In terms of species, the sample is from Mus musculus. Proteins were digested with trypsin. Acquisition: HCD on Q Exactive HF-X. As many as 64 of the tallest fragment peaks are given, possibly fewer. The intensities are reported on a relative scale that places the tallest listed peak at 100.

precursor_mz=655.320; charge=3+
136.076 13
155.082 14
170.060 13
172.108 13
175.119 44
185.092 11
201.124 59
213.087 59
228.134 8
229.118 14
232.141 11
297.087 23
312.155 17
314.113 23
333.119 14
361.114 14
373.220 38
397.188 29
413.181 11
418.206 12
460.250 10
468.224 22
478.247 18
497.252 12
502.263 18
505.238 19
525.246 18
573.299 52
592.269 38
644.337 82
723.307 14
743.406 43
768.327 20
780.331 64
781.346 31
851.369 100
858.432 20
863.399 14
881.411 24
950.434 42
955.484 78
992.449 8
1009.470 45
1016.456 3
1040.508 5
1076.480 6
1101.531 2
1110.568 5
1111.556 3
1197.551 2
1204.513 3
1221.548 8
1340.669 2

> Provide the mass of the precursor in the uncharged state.
The expression (m/z − 1.00728) × 3 evaluates to 1962.938 Da.

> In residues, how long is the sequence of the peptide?
It contains 19 residues.

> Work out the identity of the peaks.
175.119 y(1); 373.220 y(3); 502.263 y(4); 573.299 y(5); 644.337 y(6); 743.406 y(7); 858.432 y(8); 955.484 y(9); 478.247 y(9)^2; 1340.669 y(13); 229.118 b(2); 768.327 b(8); 881.411 b(9); 1009.470 b(10); 505.238 b(10)^2; 1221.548 b(12); 863.399 b(9)-H2O; 992.449 b(10)-NH3; 1204.513 b(12)-NH3; 201.124 a(2); 185.092 internal-PD-CO; 213.087 internal-PD; 312.155 internal-PDV

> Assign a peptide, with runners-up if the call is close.
DLGNSHGSLQPDVAAEPTR (confidence 99%)

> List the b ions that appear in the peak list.
b2, b8, b9, b10 and b12.